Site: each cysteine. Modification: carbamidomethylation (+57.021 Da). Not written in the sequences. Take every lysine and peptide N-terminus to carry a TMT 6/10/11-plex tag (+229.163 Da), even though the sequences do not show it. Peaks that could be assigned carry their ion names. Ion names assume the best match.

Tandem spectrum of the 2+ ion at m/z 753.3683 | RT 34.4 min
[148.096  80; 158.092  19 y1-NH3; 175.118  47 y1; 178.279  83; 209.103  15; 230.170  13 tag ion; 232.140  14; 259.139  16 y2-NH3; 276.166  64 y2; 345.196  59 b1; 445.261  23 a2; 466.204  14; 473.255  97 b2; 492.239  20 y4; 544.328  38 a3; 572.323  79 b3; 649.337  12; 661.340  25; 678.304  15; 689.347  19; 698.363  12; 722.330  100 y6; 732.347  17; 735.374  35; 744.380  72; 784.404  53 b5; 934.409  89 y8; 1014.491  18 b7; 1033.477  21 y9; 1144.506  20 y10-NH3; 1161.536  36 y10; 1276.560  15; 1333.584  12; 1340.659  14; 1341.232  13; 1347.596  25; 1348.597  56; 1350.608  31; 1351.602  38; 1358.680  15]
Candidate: DQVPDTESETR
Match probability: 0.99
Molecular formula: C58[13C]4H101N16[15N]O26 | Theoretical neutral mass: 1504.7208 Da | Share of listed intensity explained: 56% | Bonds covered: 7 of 10 | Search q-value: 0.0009 | Protein: Complement C3 (C3, A0A8C0NYP3) | Position in protein: 1019-1029 | Measured neutral mass: 1504.722 Da | Order not shown by the fragments: P4-D5, T6-E7, S8-E9

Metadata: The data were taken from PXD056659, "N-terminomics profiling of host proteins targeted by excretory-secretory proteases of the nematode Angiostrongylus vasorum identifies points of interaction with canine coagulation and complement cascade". The study covers Canis lupus familiaris and Angiostrongylus vasorum. Experimental condition: material: plasma (citrate); health: healthy; tmt channels: Angiostrongylus vasorum ESP-treated and PBS control, 5 dogs each; extract: post-polymer N-terminal peptides (TAILS). Proteins were cut into peptides with trypsin. Peptides were fragmented with HCD and the spectra were recorded on Orbitrap Fusion Lumos.